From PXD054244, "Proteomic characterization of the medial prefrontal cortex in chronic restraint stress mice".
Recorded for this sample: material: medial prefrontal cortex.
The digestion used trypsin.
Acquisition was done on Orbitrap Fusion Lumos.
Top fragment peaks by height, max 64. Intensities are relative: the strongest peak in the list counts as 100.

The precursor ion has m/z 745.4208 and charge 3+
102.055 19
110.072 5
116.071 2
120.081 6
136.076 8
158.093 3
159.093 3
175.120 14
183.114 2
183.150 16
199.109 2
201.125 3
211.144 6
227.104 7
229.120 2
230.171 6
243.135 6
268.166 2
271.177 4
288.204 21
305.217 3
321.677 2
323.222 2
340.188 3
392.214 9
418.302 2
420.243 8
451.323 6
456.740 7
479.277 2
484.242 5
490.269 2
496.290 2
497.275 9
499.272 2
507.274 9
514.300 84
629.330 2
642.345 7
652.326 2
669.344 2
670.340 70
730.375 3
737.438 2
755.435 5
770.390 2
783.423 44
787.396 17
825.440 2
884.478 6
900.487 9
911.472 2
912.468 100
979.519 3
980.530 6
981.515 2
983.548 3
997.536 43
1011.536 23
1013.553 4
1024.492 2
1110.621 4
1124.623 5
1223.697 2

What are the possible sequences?
[TMTpro]-DSYIEVLLPLGTDPELR [90%]

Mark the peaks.
102.055 -> imm E; 136.076 -> imm Y; 158.093 -> y1-17; 175.120 -> y1; 183.150 -> int(LP-28); 199.109 -> int(PE-28); 201.125 -> int(EV-28); 211.144 -> int(LP); 227.104 -> int(PE); 229.120 -> int(EV); 243.135 -> int(IE); 268.166 -> int(PLG); 271.177 -> y2-17; 288.204 -> y2; 305.217 -> whole tag; 340.188 -> int(PEL); 420.243 -> b1; 479.277 -> a2; 484.242 -> int(PLGTD); 490.269 -> y9-18^2; 496.290 -> y4-18; 497.275 -> y4-17; 499.272 -> y9^2; 507.274 -> b2; 514.300 -> y4; 629.330 -> y5; 642.345 -> a3; 652.326 -> b3-18; 670.340 -> b3; 730.375 -> y6; 783.423 -> b4; 787.396 -> y7; 884.478 -> a5; 900.487 -> y8; 912.468 -> b5; 979.519 -> y9-18; 997.536 -> y9; 1011.536 -> b6; 1110.621 -> y10; 1124.623 -> b7; 1223.697 -> y11